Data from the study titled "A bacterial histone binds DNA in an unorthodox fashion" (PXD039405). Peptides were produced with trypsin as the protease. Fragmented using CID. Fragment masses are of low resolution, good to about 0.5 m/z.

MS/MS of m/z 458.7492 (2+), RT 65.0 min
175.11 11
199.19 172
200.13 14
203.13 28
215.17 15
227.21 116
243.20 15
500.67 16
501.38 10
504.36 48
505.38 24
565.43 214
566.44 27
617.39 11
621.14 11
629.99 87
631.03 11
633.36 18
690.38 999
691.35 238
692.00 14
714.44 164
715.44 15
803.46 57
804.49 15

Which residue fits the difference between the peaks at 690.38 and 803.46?
gap=113.08; residue=leucine or isoleucine (L/I); residue mass=113.08

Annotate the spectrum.
y4 at 504.36, y6 +GE at 690.38, y7 +I at 803.46, b2 +II at 227.21, a2 at 199.19, y6 isotope at 691.35, y7 isotope at 804.49

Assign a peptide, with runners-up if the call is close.
IIGEGWNK
Estimated probability: 99%

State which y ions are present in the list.
y4, y6 and y7.